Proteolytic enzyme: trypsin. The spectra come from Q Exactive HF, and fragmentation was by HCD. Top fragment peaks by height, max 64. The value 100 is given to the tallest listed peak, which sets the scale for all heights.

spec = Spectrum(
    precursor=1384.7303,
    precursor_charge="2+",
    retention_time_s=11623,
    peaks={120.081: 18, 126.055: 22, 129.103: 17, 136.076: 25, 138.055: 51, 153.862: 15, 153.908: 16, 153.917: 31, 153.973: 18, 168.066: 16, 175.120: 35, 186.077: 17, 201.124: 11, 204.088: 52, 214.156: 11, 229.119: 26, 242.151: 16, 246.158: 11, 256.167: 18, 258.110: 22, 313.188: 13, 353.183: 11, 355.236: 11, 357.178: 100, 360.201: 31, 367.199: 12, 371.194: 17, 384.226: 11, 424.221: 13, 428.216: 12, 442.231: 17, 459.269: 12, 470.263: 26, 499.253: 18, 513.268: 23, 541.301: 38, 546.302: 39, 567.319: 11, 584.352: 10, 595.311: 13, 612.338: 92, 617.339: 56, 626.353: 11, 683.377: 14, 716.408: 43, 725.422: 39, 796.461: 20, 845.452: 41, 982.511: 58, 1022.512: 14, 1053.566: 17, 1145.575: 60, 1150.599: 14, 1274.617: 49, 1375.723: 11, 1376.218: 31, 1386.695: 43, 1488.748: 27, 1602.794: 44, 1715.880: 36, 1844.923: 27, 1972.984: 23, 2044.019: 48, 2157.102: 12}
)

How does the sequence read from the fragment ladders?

Neutral mass 2767.446 Da (precursor m/z 1384.7303, 2+).

y series, read from the C-terminus, starting from water plus a proton (19.018):
y1 175.120: +156.102 = R
y2 246.158: +71.038 = A
y3 360.201: +114.043 = N
y4 459.269: +99.068 = V
y5 546.302: +87.033 = S
y6 617.339: +71.037 = A
y7 716.408: +99.069 = V
y8 845.452: +129.044 = E
y9 982.511: +137.059 = H
y10 1145.575: +163.064 = Y
y11 1274.617: +129.042 = E
y13 1488.748: +214.131 = a gap (could be L/I + T, in either order)
y14 1602.794: +114.046 = N
y15 1715.880: +113.086 = L/I
y16 1844.923: +129.043 = E
y17 1972.984: +128.061 = Q
y18 2044.019: +71.035 = A
y19 2157.102: +113.083 = L/I
The gap from the last y ion to the whole peptide (MH+) is 611.35, which corresponds to a gap that this step does not resolve

Starting from a proton (1.007), the b series reads from the N-terminus:
b2 229.119: +228.112 = a gap (could be D + L/I, or E + V, or M + P, in either order)
b3 357.178: +128.059 = Q
b4 470.263: +113.085 = L/I
b5 541.301: +71.038 = A
b6 612.338: +71.037 = A
b7 725.422: +113.084 = L/I
b8 796.461: +71.039 = A
b10 1053.566: +257.105 = a gap (could be A + W, or E + Q, in either order)

That gives [228.112]QLAALAQELN[214.131]EYHEVASVNAR; these steps do not settle the rest. L = Leu or Ile.

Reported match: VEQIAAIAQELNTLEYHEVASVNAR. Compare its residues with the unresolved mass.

- VE: calculated 228.111, observed 228.112
- TL: calculated 214.132, observed 214.131
Total: 2767.414 Da calculated, 2767.446 Da from the precursor.

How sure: 99%
Fragment matches:
y_1	175.120
y_2	246.158
y_3	360.201
y_4	459.269
y_5	546.302
y_6	617.339
y_7	716.408
y_8	845.452
y_9	982.511
y_10	1145.575
y_11	1274.617
y_13	1488.748
y_14	1602.794
y_15	1715.880
y_16	1844.923
y_17	1972.984
y_18	2044.019
y_18(2+)	1022.512
y_19	2157.102
b_2	229.119
b_3	357.178
b_4	470.263
b_5	541.301
b_6	612.338
b_7	725.422
b_8	796.461
b_10	1053.566
b_6-NH3	595.311
a_2	201.124
precursor-H2O(2+)	1375.723
precursor-NH3(2+)	1376.218
internal-QI-CO	214.156
internal-QI	242.151
internal-IAA	256.167
internal-EQ	258.110
internal-QIA	313.188
internal-EQI-H2O	353.183
internal-EQI	371.194
internal-QIAA	384.226
internal-EQIA	442.231
imm. Y	136.076